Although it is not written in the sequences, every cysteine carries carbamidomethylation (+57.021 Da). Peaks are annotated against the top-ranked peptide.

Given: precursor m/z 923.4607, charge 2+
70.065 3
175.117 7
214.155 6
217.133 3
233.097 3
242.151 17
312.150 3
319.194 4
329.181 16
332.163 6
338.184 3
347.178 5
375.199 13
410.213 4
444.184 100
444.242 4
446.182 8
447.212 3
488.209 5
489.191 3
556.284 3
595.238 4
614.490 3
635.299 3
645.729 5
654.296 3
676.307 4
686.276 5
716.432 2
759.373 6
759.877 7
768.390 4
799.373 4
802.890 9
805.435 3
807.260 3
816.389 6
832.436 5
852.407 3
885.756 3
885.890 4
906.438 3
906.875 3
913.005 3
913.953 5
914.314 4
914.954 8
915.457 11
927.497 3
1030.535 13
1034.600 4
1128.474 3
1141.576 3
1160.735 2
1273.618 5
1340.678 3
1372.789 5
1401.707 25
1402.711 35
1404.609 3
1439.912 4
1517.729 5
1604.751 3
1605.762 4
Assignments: y1 175.117 | y3 375.199 | y8 832.436 | y10 1030.535 | y12 1273.618 | y14 1517.729 | y14^2 759.373 | y15 1604.751 | y15^2 802.890 | b2 242.151 | b3 329.181 | b7 816.389 | b13 1340.678 | y9-H2O 915.457 | y11-H2O 1141.576 | b3-NH3 312.150 | b5-NH3 556.284 | b7-NH3 799.373 | a2 214.155 | precursor-NH3^2 914.954 | Imm-P 70.065 | y14^2 iso1 759.877 | y15 iso1 1605.762
Peptide matches:
- QISPFNEPTGVAVMEAR (very strong)
Molecular formula: C80H128N22O26S; Theoretical neutral mass: 1844.9091 Da; Mass error: -1.2 ppm; Backbone bonds with an ion: 8 of 16; Neutral mass: 1844.907 Da; Specificity: one end was not made by the enzyme; Order not shown by the fragments: Q1-I2, P4-F5, N6-E7, P8-T9, G10-V13, E15-A16

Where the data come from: The proteins underwent trypsin digestion. How were the ions fragmented? By CID.